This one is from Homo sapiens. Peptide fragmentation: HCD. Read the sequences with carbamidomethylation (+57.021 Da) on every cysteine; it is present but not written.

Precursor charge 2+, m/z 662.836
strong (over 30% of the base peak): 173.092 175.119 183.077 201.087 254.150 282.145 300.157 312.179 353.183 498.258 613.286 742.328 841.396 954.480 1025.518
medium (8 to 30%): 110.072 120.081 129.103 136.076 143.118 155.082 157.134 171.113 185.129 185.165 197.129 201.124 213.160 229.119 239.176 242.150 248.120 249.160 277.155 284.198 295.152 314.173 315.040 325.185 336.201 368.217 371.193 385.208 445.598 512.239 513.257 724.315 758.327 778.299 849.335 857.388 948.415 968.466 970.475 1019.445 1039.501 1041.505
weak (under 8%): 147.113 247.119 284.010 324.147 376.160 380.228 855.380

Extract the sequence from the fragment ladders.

Charge 2+ and m/z 662.836 put the neutral mass of the precursor at 1323.657 Da.

The y series is read from the C-terminus and starts from water plus a proton (19.018):
y1 175.119: +156.101 = R
y2 312.179: +137.060 = H
y3 498.258: +186.079 = W
y4 613.286: +115.028 = D
y5 742.328: +129.042 = E
y6 841.396: +99.068 = V
y7 954.480: +113.084 = L/I
y8 1025.518: +71.038 = A
How far from the last y ion to MH+? 299.15 = perhaps L/I + W (order unknown)

b ions in order from the N-terminus, measured from a proton (1.007):
b2 201.087: +200.080 = perhaps A + E (order unknown)
b3 300.157: +99.070 = V
b4 371.193: +71.036 = A

Combined: <gap 200.080>VALVEDWHR. These steps give only the mass of each gap. L stands for leucine or isoleucine, which have the same mass.

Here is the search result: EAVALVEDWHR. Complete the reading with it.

EA accounts for the 200.080 gap (calc. 200.080).
Peptide mass: 1323.657 Da (calculated).

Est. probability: 99%
Identified fragments:
ion	m/z
y1+	175.12
y2+	312.18
y3+	498.26
y4+	613.29
y5+	742.33
y6+	841.40
y7+	954.48
y8+	1025.52
y8++	513.26
b2+	201.09
b3+	300.16
b4+	371.19
y2-NH3+	295.15
y5-H2O+	724.32
b2-H2O+	183.08
b3-H2O+	282.15
b4-H2O+	353.18
a2+	173.09
int. AV-CO	143.12
int. AL-CO	157.13
int. AV	171.11
int. AL	185.13
int. LV-CO	185.17
int. VE-CO	201.12
int. LV	213.16
int. VE	229.12
int. AVA	242.15
int. VAL	284.20
int. WH	324.15
immonium H	110.07